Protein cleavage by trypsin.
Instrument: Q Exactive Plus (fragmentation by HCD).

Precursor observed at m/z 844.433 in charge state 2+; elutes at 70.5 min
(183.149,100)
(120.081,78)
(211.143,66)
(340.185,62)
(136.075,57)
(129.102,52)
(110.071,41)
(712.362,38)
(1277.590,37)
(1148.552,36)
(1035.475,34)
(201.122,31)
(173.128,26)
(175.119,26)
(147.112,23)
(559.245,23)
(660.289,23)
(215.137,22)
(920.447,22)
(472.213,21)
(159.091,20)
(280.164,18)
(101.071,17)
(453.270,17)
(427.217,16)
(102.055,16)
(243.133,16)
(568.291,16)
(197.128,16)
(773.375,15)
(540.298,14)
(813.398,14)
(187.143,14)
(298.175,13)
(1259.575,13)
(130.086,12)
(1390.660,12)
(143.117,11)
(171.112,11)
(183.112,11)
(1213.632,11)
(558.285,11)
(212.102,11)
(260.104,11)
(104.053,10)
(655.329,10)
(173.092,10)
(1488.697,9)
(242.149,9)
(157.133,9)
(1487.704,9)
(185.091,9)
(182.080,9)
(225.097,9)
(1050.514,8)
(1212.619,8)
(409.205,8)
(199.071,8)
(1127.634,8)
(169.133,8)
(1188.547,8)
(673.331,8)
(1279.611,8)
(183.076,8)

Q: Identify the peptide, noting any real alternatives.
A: LSPIEIDFLTSHSSAA
Est. probability: 99%

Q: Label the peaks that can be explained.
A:
  472.21 y5
  559.25 y6
  660.29 y7
  773.38 y8
  920.45 y9
  1035.48 y10
  1148.55 y11
  1277.59 y12
  1390.66 y13
  201.12 b2
  298.18 b3
  540.30 b5
  1259.58 y12-H2O
  183.11 b2-H2O
  280.16 b3-H2O
  173.13 a2
  340.19 PIE internal
  427.22 SPIE internal
  453.27 PIEI internal
  568.29 PIEID internal
  102.06 Imm-E
  110.07 Imm-H
  120.08 Imm-F